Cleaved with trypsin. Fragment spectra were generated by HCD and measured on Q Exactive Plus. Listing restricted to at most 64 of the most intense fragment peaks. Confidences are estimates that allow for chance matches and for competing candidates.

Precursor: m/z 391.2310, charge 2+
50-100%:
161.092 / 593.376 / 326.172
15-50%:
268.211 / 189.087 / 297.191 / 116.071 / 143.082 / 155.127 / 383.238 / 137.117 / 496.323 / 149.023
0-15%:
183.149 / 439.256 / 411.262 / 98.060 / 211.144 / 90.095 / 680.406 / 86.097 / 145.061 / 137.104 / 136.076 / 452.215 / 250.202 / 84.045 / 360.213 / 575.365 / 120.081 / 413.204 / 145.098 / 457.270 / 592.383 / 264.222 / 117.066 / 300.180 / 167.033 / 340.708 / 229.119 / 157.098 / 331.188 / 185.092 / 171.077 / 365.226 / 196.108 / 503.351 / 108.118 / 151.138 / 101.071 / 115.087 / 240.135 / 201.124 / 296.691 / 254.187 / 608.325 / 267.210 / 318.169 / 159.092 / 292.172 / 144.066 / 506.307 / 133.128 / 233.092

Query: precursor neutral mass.
The m/z less the proton mass (1.00728), all multiplied by 2, is 780.447 Da.

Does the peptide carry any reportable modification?
Yes. Modification list: a heavy SILAC label on K7.

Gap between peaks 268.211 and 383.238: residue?
The spacing comes out at 115.027. That corresponds to aspartate (D), residue mass 115.027.

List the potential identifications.
1) TSPLDLK[Label:13C(6)15N(2)] (99%)

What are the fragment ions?
86.10 imm. L/I, 137.12 y1-H2O, 155.13 y1, 157.10 internal-SP-CO, 161.09 a2, 171.08 b2-H2O, 183.15 internal-PL-CO, 185.09 internal-SP, 189.09 b2, 201.12 internal-LD-CO, 211.14 internal-PL, 229.12 internal-LD, 250.20 y2-H2O, 268.21 y2, 297.19 y5++, 326.17 internal-PLD, 340.71 y6++, 365.23 y3-H2O, 383.24 y3, 413.20 internal-SPLD, 439.26 internal-PLDL, 496.32 y4, 575.37 y5-H2O, 593.38 y5, 680.41 y6

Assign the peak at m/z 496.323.
m/z 496.323 is identified as y4, representing the last 4 residues (LDLK), charge 1+.